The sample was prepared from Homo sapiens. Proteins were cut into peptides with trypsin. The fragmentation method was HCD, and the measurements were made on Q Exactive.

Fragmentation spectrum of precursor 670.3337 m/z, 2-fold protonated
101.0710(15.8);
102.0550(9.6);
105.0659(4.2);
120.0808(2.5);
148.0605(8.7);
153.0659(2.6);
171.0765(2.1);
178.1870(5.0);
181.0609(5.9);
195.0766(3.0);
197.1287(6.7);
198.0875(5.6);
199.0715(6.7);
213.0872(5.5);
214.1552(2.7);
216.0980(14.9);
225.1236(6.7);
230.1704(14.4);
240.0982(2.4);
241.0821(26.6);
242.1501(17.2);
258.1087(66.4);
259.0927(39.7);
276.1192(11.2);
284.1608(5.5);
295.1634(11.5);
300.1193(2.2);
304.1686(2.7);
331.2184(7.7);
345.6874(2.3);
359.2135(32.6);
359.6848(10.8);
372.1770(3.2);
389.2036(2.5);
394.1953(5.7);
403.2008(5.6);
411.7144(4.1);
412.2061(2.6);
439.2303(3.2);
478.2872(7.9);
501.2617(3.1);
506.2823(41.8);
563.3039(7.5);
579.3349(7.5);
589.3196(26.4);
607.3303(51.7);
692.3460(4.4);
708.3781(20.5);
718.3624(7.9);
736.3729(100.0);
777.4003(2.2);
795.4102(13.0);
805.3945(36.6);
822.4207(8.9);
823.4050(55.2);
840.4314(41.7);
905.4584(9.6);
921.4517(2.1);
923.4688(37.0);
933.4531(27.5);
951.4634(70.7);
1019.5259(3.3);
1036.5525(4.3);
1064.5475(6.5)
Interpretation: (+229.16)-EFTESQLQE
Assignment confidence: 99%
Next best: none close
Calculated monoisotopic mass: 1338.6506 Da; Error: +1.7 ppm; Share of listed intensity explained: 78%; Bond coverage: 8 of 8; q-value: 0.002; Source protein: Transgelin (TAGLN, Q01995); Protein's organism: Homo sapiens; Stretches of unproven order: none
Marked peaks:
101.0710(15.8) Imm-Q;
102.0550(9.6) Imm-E;
105.0659(4.2) none;
120.0808(2.5) Imm-F;
148.0605(8.7) y1;
153.0659(2.6) none;
171.0765(2.1) none;
178.1870(5.0) none;
181.0609(5.9) none;
195.0766(3.0) none;
197.1287(6.7) none;
198.0875(5.6) int(SQ-18);
199.0715(6.7) none;
213.0872(5.5) none;
214.1552(2.7) int(QL-28);
216.0980(14.9) int(SQ);
225.1236(6.7) none;
230.1704(14.4) cleaved tag;
240.0982(2.4) none;
241.0821(26.6) none;
242.1501(17.2) int(QL);
258.1087(66.4) y2-18;
259.0927(39.7) y2-17;
276.1192(11.2) y2;
284.1608(5.5) none;
295.1634(11.5) none;
300.1193(2.2) none;
304.1686(2.7) none;
331.2184(7.7) a1;
345.6874(2.3) none;
359.2135(32.6) b1;
359.6848(10.8) none;
372.1770(3.2) y3-17;
389.2036(2.5) y3;
394.1953(5.7) none;
403.2008(5.6) none;
411.7144(4.1) none;
412.2061(2.6) none;
439.2303(3.2) none;
478.2872(7.9) a2;
501.2617(3.1) none;
506.2823(41.8) b2;
563.3039(7.5) none;
579.3349(7.5) a3;
589.3196(26.4) b3-18;
607.3303(51.7) b3;
692.3460(4.4) none;
708.3781(20.5) a4;
718.3624(7.9) b4-18;
736.3729(100.0) b4;
777.4003(2.2) none;
795.4102(13.0) a5;
805.3945(36.6) b5-18;
822.4207(8.9) none;
823.4050(55.2) b5;
840.4314(41.7) none;
905.4584(9.6) none;
921.4517(2.1) none;
923.4688(37.0) a6;
933.4531(27.5) b6-18;
951.4634(70.7) b6;
1019.5259(3.3) none;
1036.5525(4.3) a7;
1064.5475(6.5) b7